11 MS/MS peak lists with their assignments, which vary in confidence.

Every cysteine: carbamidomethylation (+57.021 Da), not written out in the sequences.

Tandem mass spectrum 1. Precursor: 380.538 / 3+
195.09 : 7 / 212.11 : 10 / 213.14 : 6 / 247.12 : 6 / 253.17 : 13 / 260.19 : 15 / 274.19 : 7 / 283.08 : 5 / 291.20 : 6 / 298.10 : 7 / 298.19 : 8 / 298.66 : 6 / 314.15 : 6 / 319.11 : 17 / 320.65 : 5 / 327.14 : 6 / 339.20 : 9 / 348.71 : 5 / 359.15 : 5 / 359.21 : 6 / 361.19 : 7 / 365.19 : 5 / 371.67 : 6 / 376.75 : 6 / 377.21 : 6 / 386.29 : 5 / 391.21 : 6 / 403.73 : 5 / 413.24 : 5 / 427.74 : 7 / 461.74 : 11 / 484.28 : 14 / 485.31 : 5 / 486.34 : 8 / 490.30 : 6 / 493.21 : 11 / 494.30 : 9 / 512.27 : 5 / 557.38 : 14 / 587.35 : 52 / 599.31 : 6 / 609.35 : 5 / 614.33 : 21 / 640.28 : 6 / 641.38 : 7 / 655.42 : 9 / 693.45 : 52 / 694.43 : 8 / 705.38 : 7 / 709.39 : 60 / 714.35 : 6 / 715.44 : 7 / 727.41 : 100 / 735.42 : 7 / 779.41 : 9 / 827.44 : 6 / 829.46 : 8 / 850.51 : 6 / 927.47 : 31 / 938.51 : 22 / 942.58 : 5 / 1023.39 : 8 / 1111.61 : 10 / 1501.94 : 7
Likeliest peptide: GDICHAIVVR [strong, 90%]
Modifications: only the fixed ones
Molecular formula: C48H82N16O14S
Matched intensity: 8%
Peak labels: y8 2+ at 484.28, y5 at 557.38, y6 at 694.43, y4 at 486.34, y7 2+ at 427.74, y2 at 274.19

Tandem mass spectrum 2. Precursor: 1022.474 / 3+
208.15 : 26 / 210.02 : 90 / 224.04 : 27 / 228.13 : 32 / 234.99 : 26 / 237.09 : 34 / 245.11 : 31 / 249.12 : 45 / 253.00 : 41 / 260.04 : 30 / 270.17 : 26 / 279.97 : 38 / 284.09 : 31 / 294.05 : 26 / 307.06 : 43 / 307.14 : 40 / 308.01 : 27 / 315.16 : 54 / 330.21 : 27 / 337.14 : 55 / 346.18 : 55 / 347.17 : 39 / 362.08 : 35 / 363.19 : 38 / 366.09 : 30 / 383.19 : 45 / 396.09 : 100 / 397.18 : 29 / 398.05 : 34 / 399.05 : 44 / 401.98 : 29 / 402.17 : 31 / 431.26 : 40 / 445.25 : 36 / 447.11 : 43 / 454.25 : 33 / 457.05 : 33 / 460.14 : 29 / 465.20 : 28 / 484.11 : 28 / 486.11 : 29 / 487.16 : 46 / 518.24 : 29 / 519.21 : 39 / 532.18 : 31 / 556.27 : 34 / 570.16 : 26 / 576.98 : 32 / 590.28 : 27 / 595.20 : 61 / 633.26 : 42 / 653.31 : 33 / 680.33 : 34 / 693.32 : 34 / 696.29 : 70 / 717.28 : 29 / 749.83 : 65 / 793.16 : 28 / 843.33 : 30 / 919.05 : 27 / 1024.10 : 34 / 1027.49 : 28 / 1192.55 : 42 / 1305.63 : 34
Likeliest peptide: ENSHDLIFADGESPTFIVDCLDNLESK [weak, 60%]
Peak labels: b6 at 696.29, y10 at 1192.55, y3 at 363.19, y11 at 1305.63, y11 2+ at 653.31, b9 at 1027.49

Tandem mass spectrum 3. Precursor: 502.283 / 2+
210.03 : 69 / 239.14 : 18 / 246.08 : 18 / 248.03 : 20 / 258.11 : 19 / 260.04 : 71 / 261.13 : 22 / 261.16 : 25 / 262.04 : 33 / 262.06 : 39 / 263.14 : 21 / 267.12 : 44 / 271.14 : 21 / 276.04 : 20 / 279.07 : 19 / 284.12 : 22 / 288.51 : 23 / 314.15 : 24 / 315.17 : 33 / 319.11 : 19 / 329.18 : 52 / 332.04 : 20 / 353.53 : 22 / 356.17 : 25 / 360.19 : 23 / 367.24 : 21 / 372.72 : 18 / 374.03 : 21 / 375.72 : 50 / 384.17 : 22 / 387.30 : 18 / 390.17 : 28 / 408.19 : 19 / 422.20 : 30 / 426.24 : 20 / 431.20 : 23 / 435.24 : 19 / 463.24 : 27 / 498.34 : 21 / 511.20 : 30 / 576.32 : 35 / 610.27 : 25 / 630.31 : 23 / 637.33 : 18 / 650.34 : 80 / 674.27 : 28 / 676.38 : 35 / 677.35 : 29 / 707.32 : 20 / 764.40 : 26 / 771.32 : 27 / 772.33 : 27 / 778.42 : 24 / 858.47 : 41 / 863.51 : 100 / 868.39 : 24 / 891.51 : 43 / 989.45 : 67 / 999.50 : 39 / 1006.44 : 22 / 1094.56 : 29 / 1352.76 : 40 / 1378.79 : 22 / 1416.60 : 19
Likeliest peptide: VSQLIAMNK [strong, 90%]
Modifications: none
Molecular formula: C43H78N12O13S
Matched intensity: 6%
Peak labels: y5 at 576.32, b3 at 315.17, y4 at 463.24, y2 at 261.16

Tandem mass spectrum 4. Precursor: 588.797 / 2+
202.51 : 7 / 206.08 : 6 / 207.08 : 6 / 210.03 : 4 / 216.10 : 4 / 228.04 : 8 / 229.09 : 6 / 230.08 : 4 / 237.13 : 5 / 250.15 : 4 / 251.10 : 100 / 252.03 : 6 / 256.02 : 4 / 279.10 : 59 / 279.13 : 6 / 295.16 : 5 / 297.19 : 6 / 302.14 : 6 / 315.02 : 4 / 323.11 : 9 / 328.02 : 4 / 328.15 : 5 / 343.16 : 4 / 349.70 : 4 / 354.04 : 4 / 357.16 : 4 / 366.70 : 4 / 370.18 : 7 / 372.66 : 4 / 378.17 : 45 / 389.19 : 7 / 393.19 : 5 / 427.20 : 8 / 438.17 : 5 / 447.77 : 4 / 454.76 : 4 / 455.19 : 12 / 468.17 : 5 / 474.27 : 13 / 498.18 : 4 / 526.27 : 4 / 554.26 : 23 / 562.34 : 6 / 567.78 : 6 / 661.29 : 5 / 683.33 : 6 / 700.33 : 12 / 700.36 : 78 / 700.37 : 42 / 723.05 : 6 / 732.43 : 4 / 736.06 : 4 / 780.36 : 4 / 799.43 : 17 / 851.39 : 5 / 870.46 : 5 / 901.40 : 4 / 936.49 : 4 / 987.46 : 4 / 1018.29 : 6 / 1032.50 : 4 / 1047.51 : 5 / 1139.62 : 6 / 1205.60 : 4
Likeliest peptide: DYVVPENNVK [strong, 90%]
Modifications: none
Molecular formula: C52H81N13O18
Matched intensity: 52%
Peak labels: a2 at 251.10, y6 at 700.36, b2 at 279.10, b3 at 378.17, int PENNV at 554.26, y7 at 799.43, y4 at 474.27, int PENN at 455.19, y6-NH3 at 683.33

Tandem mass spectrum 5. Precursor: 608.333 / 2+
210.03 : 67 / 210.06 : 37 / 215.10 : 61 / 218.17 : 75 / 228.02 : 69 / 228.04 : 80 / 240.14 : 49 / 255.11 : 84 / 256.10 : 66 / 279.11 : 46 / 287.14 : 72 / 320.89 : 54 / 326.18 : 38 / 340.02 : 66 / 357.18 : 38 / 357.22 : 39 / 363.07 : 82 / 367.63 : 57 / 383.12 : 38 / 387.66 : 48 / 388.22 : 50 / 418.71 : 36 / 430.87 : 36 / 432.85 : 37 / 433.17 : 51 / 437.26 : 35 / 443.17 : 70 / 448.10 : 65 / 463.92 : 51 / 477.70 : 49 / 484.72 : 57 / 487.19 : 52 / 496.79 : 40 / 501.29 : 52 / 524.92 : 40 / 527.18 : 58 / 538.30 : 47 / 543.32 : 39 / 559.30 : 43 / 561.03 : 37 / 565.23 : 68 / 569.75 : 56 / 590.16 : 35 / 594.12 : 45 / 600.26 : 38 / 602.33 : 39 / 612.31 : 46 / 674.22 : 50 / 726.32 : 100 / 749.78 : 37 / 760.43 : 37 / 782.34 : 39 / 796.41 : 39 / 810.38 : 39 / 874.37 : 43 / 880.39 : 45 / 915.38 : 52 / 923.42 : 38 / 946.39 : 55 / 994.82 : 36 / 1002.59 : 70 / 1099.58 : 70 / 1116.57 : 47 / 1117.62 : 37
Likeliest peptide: VDAAVEKLQDK [strong, 90%]
Modifications: none
Molecular formula: C52H90N14O19
Matched intensity: 9%
Peak labels: y10-NH3 at 1099.58, b2 at 215.10, y9 2+ at 501.29, y10 at 1116.57, b4 at 357.18, y6 at 760.43

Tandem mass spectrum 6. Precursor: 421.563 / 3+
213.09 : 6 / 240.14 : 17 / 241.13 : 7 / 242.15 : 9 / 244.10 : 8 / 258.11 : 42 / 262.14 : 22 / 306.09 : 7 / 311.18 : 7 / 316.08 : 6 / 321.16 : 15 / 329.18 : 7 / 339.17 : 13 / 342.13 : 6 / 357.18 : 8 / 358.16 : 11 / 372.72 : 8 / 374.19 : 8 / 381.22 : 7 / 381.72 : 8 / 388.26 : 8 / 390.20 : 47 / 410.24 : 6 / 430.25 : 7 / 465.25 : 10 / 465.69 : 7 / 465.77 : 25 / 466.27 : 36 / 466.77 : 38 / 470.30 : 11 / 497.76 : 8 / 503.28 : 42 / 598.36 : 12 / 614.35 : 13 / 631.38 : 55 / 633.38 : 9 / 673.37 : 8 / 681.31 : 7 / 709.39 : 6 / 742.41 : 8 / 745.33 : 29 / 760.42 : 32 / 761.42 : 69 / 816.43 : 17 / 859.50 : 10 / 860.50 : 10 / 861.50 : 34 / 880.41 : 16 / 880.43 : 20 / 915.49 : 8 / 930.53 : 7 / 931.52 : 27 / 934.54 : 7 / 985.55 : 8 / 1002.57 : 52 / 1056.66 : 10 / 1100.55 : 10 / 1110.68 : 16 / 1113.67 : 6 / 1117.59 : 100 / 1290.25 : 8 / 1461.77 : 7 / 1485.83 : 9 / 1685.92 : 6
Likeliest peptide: AVVISDERVM(ox)K [weak, 55%]
Peak labels: y7 at 880.41, b5 at 470.30

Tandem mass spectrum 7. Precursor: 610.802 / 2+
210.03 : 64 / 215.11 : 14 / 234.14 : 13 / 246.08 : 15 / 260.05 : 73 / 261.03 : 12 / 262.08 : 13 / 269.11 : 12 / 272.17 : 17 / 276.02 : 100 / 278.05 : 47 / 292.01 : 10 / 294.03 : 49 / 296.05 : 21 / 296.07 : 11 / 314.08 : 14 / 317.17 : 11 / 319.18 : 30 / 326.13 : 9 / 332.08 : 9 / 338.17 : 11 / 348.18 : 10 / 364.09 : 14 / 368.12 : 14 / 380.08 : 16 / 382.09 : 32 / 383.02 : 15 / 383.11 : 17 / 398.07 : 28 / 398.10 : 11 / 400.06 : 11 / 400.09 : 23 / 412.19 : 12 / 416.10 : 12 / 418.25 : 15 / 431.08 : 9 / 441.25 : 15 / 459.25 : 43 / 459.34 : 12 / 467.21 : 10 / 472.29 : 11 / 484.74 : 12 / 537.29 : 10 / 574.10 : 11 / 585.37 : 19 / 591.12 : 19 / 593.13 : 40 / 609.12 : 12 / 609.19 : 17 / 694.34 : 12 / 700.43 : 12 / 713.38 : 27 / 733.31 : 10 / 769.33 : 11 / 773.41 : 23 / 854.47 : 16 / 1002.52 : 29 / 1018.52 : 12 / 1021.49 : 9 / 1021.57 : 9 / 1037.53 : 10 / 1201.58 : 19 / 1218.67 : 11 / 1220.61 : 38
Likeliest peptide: SMSSENITVPR [strong, 90%]
Modifications: none
Molecular formula: C49H85N15O19S
Matched intensity: 6%
Peak labels: y9 at 1002.52, y5 at 585.37, y2 at 272.17, y4 at 472.29

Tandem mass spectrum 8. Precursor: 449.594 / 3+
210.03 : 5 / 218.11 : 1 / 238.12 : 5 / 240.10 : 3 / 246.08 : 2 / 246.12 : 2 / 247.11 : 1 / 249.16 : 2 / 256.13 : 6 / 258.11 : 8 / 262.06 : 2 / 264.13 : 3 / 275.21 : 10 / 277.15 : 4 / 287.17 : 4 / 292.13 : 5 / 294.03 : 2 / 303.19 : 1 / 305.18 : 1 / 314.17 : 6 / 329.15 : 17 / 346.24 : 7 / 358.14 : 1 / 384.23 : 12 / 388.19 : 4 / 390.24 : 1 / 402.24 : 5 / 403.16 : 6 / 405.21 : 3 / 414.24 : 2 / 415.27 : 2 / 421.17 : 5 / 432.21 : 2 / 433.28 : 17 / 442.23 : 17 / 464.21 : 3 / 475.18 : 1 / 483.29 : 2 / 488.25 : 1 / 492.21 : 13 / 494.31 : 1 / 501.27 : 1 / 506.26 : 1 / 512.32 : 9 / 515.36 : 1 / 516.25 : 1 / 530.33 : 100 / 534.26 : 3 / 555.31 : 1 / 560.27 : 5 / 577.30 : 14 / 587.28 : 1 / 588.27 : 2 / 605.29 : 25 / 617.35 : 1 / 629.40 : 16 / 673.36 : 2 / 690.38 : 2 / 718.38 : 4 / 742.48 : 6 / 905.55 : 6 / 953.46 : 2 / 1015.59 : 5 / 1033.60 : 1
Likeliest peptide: IAEQYLVPSAKK [very strong, 99%]
Modifications: none
Molecular formula: C62H103N15O18
Matched intensity: 86%
Peak labels: y5 at 530.33, b5 at 605.29, b4 at 442.23, y4 at 433.28, int AEQ at 329.15, y6 at 629.40, a5 at 577.30, int AEQY at 492.21, int PSAK at 384.23, y2 at 275.21, y5-H2O at 512.32, int EQ at 258.11, y3 at 346.24, int EQY-H2O at 403.16, b3 at 314.17, int PSA at 256.13, y7 at 742.48, y8 at 905.55, y9-H2O at 1015.59, int QY at 292.13, int EQY at 421.17, int PSA-H2O at 238.12, int SAK at 287.17, int YL at 277.15, b6 at 718.38, int EQ-H2O at 240.10, int QYL at 405.21, int EQYL at 534.26, int QY-CO at 264.13, b5-NH3 at 588.27, a6 at 690.38, int YL-CO at 249.16, y4-H2O at 415.27, b5-H2O at 587.28, y9 at 1033.60, y11 2+ at 617.35

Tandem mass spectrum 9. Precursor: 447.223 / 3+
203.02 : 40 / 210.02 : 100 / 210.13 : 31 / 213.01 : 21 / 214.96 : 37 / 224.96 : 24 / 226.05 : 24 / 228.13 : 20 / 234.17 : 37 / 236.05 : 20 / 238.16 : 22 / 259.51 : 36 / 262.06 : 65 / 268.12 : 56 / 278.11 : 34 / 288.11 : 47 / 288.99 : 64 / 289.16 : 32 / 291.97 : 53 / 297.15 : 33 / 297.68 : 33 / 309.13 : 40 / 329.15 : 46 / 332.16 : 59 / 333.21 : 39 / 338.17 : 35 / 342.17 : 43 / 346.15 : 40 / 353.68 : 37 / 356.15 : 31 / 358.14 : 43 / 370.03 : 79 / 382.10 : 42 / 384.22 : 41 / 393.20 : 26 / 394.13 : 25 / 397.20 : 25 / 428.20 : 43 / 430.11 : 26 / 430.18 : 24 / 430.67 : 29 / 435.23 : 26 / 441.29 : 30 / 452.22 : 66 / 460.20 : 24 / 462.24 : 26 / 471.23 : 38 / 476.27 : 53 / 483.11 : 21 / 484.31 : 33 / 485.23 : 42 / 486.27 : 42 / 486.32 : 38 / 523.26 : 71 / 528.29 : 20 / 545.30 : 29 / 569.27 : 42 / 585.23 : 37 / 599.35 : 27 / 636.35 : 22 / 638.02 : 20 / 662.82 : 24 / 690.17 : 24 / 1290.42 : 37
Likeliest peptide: NVDMLMLAYNR [strong, 90%]
Modifications: none
Molecular formula: C57H94N16O17S2
Matched intensity: 11%
Peak labels: y4 at 523.26, y3 at 452.22, b3 at 329.15, y2 at 289.16, b4 at 460.20, y5 at 636.35

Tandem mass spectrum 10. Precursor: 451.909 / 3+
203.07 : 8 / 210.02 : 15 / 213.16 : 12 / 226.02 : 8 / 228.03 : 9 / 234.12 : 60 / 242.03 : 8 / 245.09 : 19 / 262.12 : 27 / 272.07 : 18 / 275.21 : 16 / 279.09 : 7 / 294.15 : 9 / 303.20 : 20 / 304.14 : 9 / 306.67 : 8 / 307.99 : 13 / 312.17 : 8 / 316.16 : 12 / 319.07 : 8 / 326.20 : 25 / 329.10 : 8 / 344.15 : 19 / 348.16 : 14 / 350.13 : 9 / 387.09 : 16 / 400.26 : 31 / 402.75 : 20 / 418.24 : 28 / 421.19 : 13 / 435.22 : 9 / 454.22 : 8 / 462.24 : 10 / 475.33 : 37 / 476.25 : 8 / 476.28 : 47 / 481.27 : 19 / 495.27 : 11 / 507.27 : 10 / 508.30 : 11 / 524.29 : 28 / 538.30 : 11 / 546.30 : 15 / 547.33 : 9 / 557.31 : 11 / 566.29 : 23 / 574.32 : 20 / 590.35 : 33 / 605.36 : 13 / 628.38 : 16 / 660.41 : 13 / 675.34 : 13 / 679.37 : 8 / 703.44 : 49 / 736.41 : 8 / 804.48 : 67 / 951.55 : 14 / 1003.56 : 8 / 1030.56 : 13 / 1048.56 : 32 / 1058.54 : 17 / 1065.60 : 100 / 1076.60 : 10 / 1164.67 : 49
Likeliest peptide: SLHDLLEQSVGR [strong, 90%]
Modifications: none
Molecular formula: C57H96N18O20
Matched intensity: 7%
Peak labels: y4 at 418.24, b5 at 566.29, y5 at 546.30, y6 at 675.34, b6 at 679.37

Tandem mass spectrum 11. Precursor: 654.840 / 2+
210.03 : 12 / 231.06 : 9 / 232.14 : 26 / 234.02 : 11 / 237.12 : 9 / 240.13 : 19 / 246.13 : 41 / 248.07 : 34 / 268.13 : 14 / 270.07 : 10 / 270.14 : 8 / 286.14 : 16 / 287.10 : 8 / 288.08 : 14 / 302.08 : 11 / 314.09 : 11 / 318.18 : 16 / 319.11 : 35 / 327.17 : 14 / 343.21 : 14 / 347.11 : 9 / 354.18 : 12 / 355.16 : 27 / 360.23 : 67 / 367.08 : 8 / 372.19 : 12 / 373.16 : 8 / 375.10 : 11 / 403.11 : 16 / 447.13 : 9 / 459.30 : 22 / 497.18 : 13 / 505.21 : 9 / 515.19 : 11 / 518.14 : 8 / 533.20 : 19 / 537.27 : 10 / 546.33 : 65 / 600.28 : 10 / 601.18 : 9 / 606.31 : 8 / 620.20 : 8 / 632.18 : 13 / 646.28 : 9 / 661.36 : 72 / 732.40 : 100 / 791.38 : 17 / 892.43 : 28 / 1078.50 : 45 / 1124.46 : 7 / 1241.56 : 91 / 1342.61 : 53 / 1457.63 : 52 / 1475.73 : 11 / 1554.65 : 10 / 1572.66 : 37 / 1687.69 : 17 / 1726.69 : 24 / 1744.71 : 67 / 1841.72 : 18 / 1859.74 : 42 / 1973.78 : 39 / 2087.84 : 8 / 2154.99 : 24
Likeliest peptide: VAFVTGGAGTICR [strong, 90%]
Modifications: only the fixed ones
Molecular formula: C56H93N17O17S
Matched intensity: 5%
Peak labels: y9 at 892.43, y8 at 791.38, b3 at 318.18, y5 at 606.31

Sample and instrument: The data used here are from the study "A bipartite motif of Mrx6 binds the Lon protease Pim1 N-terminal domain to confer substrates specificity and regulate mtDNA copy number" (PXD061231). The sample originates from Saccharomyces cerevisiae. Proteolysis was carried out with trypsin. Acquisition was done on impact II. Fragments with a clear isotope pattern were recalculated as singly charged ions.